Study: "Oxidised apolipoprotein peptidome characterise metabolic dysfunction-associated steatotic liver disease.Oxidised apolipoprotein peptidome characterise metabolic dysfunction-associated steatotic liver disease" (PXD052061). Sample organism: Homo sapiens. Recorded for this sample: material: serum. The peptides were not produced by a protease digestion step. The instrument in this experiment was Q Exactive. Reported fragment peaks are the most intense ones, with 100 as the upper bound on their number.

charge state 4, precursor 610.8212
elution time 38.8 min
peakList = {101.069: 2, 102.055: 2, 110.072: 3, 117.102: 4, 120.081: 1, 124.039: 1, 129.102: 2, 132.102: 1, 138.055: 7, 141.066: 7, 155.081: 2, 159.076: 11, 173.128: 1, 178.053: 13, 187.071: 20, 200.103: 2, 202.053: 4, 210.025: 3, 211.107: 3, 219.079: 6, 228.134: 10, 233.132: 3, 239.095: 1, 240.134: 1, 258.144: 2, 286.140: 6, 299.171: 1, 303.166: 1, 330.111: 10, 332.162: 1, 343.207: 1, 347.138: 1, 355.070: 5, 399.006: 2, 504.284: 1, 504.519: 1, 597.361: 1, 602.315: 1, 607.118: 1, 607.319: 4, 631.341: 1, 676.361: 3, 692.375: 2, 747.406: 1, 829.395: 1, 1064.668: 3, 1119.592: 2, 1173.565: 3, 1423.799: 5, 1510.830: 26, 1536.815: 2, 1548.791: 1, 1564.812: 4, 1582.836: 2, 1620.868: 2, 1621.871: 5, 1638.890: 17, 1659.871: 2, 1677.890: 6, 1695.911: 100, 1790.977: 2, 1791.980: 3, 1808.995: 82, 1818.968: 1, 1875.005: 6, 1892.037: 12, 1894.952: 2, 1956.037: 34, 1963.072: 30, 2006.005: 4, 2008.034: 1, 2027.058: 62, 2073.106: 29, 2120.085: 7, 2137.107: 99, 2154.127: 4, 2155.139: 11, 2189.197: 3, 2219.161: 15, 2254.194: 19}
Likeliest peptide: GEVQAM[Oxidation]LGQSTEELRVRLASHL
Conf.: 0.99
Modified residues: oxidation on M6 | Molecular formula: C102H174N32O35S | Theoretical neutral mass: 2439.2540 Da | Mass error: +0.7 ppm | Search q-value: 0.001 | Protein match: Apolipoprotein E (APOE, P02649) | Organism: Homo sapiens | Observed mass: 2439.256 Da
Peak assignments:
102.06  imm(E)
110.07  imm(H)
132.10  y1
159.08  a2
187.07  b2
200.10  internal-QA
219.08  internal-AM[Oxidation]
228.13  internal-VQ
258.14  a3
286.14  b3
299.17  internal-VQA
332.16  internal-AM[Oxidation]L
347.14  internal-QAM[Oxidation]
504.28  y13 3+
597.36  y10 2+
676.36  y18 3+
747.41  y13-NH3 2+
1064.67  y9
1423.80  y12
1510.83  y13
1620.87  y14-H2O
1621.87  y14-NH3
1638.89  y14
1677.89  y15-H2O
1695.91  y15
1790.98  y16-H2O
1791.98  y16-NH3
1809.00  y16
1892.04  y17-CH4SO
1956.04  y17
1963.07  y18-CH4SO
2027.06  y18
2137.11  y19-H2O
2155.14  y19
2254.19  y20